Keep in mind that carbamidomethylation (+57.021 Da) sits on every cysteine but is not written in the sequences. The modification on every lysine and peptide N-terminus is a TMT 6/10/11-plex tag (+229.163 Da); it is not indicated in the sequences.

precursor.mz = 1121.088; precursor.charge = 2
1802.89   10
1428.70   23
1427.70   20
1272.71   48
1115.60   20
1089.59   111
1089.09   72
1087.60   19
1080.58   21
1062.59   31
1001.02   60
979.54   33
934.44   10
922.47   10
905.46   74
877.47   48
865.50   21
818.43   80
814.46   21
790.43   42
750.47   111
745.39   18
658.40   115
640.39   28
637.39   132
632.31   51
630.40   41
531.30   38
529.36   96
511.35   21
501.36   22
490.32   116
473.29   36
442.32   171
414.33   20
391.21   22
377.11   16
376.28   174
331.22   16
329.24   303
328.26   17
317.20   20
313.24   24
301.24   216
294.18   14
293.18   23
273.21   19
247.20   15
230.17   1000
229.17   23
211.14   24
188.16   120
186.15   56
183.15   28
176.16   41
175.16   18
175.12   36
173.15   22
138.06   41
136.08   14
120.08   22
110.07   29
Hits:
1. VLSECSPLM[Oxidation]NDIFNK: 99%
Mods: oxidation on M9; Molecular formula: C92[13C]8H163N21[15N]2O30S2; Calculated monoisotopic mass: 2240.1587 Da; Explained intensity: 80%; Bonds covered: 13 of 14; Source protein: Coatomer subunit beta (Copb1, Q9JIF7); Location: 619-633; Taxon: Mus musculus; Precursor neutral mass: 2240.161 Da; Stretches of unproven order: P7-L8
Fragment assignments:
1802.89   10 "?"
1428.70   23 "b11-64 iso1"
1427.70   20 "b11-64"
1272.71   48 "y9-64"
1115.60   20 "b8"
1089.59   111 "parent-64^2+ iso1"
1089.09   72 "parent-64^2+"
1087.60   19 "a8"
1080.58   21 "?"
1062.59   31 "y7-64"
1001.02   60 "?"
979.54   33 "y6"
934.44   10 "?"
922.47   10 "?"
905.46   74 "b6"
877.47   48 "a6"
865.50   21 "y5"
818.43   80 "b5"
814.46   21 "?"
790.43   42 "a5"
750.47   111 "y4"
745.39   18 "?"
658.40   115 "b4"
640.39   28 "b4-18"
637.39   132 "y3"
632.31   51 "?"
630.40   41 "a4"
531.30   38 "?"
529.36   96 "b3"
511.35   21 "b3-18"
501.36   22 "a3"
490.32   116 "y2"
473.29   36 "y2-17"
442.32   171 "b2"
414.33   20 "a2"
391.21   22 "?"
377.11   16 "SEC internal"
376.28   174 "y1"
331.22   16 "?"
329.24   303 "b1"
328.26   17 "?"
317.20   20 "?"
313.24   24 "?"
301.24   216 "a1"
294.18   14 "?"
293.18   23 "?"
273.21   19 "?"
247.20   15 "?"
230.17   1000 "cleaved tag"
229.17   23 "?"
211.14   24 "PL internal"
188.16   120 "?"
186.15   56 "?"
183.15   28 "PL-28 internal"
176.16   41 "?"
175.16   18 "?"
175.12   36 "?"
173.15   22 "?"
138.06   41 "?"
136.08   14 "?"
120.08   22 "Imm-F"
110.07   29 "?"

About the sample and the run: Sample species: Mus musculus. Proteins were proteolysed with trypsin. The spectra come from Q Exactive, and fragmentation was by HCD.